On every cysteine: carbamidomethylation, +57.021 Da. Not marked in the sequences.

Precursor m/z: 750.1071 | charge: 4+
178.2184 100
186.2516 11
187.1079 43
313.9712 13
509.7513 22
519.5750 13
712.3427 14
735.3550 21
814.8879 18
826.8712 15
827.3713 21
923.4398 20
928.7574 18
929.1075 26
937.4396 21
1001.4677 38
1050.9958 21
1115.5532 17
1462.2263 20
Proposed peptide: DVPNETLQVEEDDRPELPWWK(+114.04)CK (toss-up); alternatively DVPNETLQVEEDDRPELPWWKCK(+114.04) (long shot)
The peaks do not settle the modification site.
Peak identities for the first candidate: 187.1079 is a2; 509.7513 is y6^2+; 735.3550 is y4; 814.8879 is y11^2+; 1001.4677 is y14^2+; 1050.9958 is y15^2+

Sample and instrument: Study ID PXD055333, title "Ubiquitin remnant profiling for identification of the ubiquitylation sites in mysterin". The sample analysed here came from Homo sapiens. Sample details: strain: HEK293T; material: cells; genotype: mysterin RING finger and ATPase mutant (H4014N/K2426A/K2775A) overexpression; extract: K-ε-GG ubiquitin remnant peptide enrichment. Proteins were cut into peptides with trypsin. Instrument used: Orbitrap Fusion Lumos. Fragmentation used: HCD.